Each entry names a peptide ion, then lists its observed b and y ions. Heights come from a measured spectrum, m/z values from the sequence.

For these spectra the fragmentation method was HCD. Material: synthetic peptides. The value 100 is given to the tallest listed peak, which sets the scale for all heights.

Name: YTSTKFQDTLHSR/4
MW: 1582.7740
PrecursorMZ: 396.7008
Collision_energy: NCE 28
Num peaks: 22
175.12 13 y1
200.11 37 y3(2+)
256.65 11 y4(2+)
262.15 38 y2
265.12 16 b2
307.17 26 y5(2+)
364.69 9 y6(2+)
377.87 20 y9(3+)
399.21 91 y3
411.55 26 y10(3+)
428.71 10 b7(2+)
440.56 100 y11(3+)
474.24 75 y12(3+)
502.25 60 y8(2+)
512.29 31 y4
566.30 50 y9(2+)
613.34 22 y5
616.82 34 y10(2+)
660.34 26 y11(2+)
728.36 36 b6
856.42 14 b7
1003.50 19 y8

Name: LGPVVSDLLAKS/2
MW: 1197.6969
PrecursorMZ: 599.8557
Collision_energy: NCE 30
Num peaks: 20
171.11 5 b2
234.14 13 y2
268.17 7 b3
305.18 10 y3
367.23 9 b4
418.27 4 y4
466.30 7 b5
514.80 100 y10(2+)
531.35 5 y5
543.31 8 y11(2+)
646.38 5 y6
668.36 2 b7
733.41 39 y7
781.45 4 b8
832.48 51 y8
894.53 1 b9
931.55 13 y9
965.57 1 b10
1028.60 6 y10
1085.62 11 y11

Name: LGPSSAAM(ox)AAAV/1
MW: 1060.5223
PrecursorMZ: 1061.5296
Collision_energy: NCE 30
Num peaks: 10
355.20 18 b4
478.23 20 y5
513.27 40 b6
549.27 26 y6
584.30 72 b7
731.34 40 b8
802.38 66 b9
873.41 100 b10
891.42 57 y10
944.45 68 b11

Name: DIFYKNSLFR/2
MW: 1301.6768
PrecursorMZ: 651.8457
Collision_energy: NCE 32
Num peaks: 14
175.12 13 y1
229.12 44 b2
322.19 17 y2
376.19 20 b3
382.72 7 y6(2+)
435.27 9 y3
464.26 24 y7(2+)
522.30 60 y4
537.79 33 y8(2+)
539.25 2 b4
764.44 81 y6
781.39 2 b6
927.50 95 y7
1074.57 100 y8

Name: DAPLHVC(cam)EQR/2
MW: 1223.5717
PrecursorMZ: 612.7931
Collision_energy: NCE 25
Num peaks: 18
175.12 4 y1
187.07 2 b2
284.12 7 b3
303.18 9 y2
397.21 2 b4
414.69 19 y6(2+)
471.23 1 y7(2+)
519.76 100 y8(2+)
534.27 11 b5
555.28 39 y9(2+)
592.25 14 y4
633.34 6 b6
691.32 15 y5
828.38 14 y6
922.41 4 b8
941.46 4 y7
1038.51 4 y8
1050.47 1 b9

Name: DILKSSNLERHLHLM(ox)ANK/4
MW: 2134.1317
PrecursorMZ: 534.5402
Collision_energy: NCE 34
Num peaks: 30
147.11 76 y1
229.12 100 b2
261.16 24 y2
332.19 19 y3
342.20 10 b3
365.19 16 y6(2+)
379.21 6 y9(3+)
421.73 6 y7(2+)
479.23 21 y4
515.28 25 b13(3+)
526.94 6 y13(3+)
552.98 9 b14(3+)
555.95 56 y14(3+)
568.31 7 y9(2+)
578.82 9 b10(2+)
592.31 38 y5
598.65 97 y15(3+)
601.99 16 b15(3+)
636.35 72 y16(3+)
644.36 24 b6
647.35 19 b11(2+)
689.37 16 y11(2+)
703.89 28 b12(2+)
729.37 21 y6
746.40 15 y12(2+)
758.40 22 b7
772.42 21 b13(2+)
789.91 13 y13(2+)
833.43 75 y14(2+)
897.48 10 y15(2+)

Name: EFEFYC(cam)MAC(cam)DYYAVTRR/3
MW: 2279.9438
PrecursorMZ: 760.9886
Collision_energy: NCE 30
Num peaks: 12
175.12 10 y1
277.12 18 b2
406.16 7 b3
464.75 16 y7(2+)
602.28 10 y9(2+)
637.80 25 y10(2+)
703.32 39 y11(2+)
783.34 93 y12(2+)
864.87 100 y13(2+)
928.50 12 y7
938.40 74 y14(2+)
1002.92 50 y15(2+)

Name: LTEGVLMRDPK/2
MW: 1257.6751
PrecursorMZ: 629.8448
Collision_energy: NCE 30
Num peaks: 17
147.11 6 y1
215.14 7 b2
244.17 91 y2
359.19 1 y3
401.20 2 b4
458.26 1 y8(2+)
500.27 2 b5
515.29 2 y4
522.78 4 y9(2+)
573.30 7 y10(2+)
646.33 7 y5
759.42 14 y6
900.50 3 b8
915.51 13 y8
1015.52 100 b9
1044.55 13 y9
1145.60 3 y10

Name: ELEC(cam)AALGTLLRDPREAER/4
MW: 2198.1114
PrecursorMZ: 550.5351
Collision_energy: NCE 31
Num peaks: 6
175.12 2 y1
243.13 2 b2
379.20 100 y6(2+)
556.64 1 y15(3+)
609.99 2 y16(3+)
653.00 2 y17(3+)

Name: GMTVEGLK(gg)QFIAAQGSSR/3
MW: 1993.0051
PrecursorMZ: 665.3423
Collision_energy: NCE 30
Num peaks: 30
175.12 3 y1
189.07 9 b2
262.15 2 y2
267.64 3 y5(2+)
290.12 15 b3
303.15 1 y6(2+)
338.67 1 y7(2+)
349.18 3 y3
389.19 4 b4
406.20 28 y4
529.77 2 b9(2+)
534.26 27 y5
575.25 1 b6
603.30 1 b10(2+)
605.30 45 y6
653.85 10 y11(2+)
676.34 100 y7
710.39 2 y12(2+)
738.90 7 y13(2+)
789.42 30 y8
794.91 4 b14(2+)
803.42 8 y14(2+)
852.96 4 y15(2+)
903.48 4 y16(2+)
930.47 6 b8
936.49 20 y9
1058.53 5 b9
1064.55 13 y10
1205.60 5 b10
1306.69 1 y11

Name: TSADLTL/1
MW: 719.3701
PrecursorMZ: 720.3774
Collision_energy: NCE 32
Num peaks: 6
189.09 31 b2
233.15 24 y2
260.12 10 b3
375.15 100 b4
488.24 26 b5
589.28 21 b6

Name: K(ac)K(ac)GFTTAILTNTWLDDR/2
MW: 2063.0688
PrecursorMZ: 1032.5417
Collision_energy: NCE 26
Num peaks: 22
175.12 13 y1
290.15 20 y2
341.22 72 b2
398.24 31 b3
405.17 23 y3
518.26 19 y4
545.31 38 b4
646.36 18 b5
704.34 19 y5
805.38 21 y6
818.44 15 b7
919.43 29 y7
931.52 22 b8
1020.47 76 y8
1044.61 15 b9
1133.56 100 y9
1246.64 59 y10
1317.68 49 y11
1418.73 51 y12
1519.78 60 y13
1666.84 14 y14
1723.86 67 y15